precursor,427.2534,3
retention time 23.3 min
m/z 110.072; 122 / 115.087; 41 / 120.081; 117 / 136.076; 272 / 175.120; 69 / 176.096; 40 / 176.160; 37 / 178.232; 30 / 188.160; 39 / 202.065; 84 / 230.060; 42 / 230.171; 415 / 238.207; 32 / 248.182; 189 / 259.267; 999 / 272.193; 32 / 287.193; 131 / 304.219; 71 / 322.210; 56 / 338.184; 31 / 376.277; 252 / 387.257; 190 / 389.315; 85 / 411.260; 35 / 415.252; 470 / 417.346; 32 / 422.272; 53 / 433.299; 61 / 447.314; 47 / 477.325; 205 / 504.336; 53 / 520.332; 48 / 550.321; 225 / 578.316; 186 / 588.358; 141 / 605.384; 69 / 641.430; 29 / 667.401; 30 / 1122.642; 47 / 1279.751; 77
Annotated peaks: y1 376.277 | y2 477.325 | y3 605.384 | b1 287.193 | b2 415.252 | b3 578.316 | y3-NH3 588.358 | a2 387.257 | a3 550.321 | precursor 1279.751 | imm Y 136.076 | tag ion 230.171
Proposed peptide: [TMT6plex]-GQYPQTK[TMT6plex] 99%
Monoisotopic mass: 1278.7338 Da
Mass error: +3.6 ppm
Matched intensity: 51%
Cleavages seen: 6 of 6
Taxon: Bacillus subtilis
Measured neutral mass: 1278.738 Da

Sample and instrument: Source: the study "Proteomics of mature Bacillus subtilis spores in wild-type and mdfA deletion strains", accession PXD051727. The sample was obtained from Bacillus subtilis PY79. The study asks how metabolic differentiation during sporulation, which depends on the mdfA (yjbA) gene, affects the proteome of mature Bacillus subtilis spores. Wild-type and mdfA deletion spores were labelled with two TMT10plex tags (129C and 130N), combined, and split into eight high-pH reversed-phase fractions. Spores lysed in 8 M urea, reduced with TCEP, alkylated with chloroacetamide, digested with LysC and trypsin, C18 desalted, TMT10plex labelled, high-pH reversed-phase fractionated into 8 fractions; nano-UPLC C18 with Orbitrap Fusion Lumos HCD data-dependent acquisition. Sample conditions: strain: PY79; material: mature spores; extract: high pH reversed-phase peptide fraction; fraction: 4. enzyme=trypsin.